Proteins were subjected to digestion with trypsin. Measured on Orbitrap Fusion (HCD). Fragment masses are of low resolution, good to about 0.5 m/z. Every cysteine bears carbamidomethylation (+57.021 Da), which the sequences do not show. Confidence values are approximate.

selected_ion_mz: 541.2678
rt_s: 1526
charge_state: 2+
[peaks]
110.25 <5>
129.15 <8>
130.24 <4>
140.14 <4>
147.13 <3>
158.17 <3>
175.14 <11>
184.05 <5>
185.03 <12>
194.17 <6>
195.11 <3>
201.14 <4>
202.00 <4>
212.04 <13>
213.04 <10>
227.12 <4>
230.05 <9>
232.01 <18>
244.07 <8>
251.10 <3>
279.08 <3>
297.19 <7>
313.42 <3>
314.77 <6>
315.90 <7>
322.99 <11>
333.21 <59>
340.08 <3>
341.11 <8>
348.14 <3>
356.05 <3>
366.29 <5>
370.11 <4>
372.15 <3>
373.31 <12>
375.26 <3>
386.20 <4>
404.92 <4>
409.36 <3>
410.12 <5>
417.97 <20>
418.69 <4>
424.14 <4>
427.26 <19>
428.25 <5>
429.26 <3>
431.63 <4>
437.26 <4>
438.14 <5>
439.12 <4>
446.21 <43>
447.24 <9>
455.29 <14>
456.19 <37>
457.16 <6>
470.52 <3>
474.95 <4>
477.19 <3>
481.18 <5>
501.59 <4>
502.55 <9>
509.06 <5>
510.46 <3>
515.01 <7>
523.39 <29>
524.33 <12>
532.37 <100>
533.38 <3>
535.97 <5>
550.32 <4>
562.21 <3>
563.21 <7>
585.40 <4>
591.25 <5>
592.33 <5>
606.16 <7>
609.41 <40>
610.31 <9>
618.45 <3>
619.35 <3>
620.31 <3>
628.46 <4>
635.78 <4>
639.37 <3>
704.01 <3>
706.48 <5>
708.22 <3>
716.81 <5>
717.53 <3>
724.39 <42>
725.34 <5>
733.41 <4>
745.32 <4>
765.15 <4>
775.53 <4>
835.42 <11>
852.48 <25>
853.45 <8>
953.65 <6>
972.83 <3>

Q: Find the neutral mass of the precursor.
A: The calculation (m/z − 1.00728) × 2 returns 1080.521 Da.

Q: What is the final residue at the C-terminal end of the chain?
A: Arginine, symbol R.

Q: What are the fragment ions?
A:
ion	m/z
y1 +R	175.14
y2 +G	232.01
y3 +T	333.21
y4 +I	446.21
y5 +Y	609.41
y6 +D	724.39
y7 +Q	852.48
b2 +QT	230.05
y5-NH3	592.33
y7-NH3	835.42
y7-H2O++	417.97
b2-H2O	212.04
b3-H2O	340.08
b3-NH3	341.11
b4-H2O	455.29
b4-NH3	456.19
b5-NH3	619.35
p-H2O++	532.37
y4 13C	447.24
b4-NH3 13C	457.16
y5 13C	610.31
y6 13C	725.34
y7 13C	853.45

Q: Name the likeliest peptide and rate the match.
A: QTQDYITGR
How sure: 99%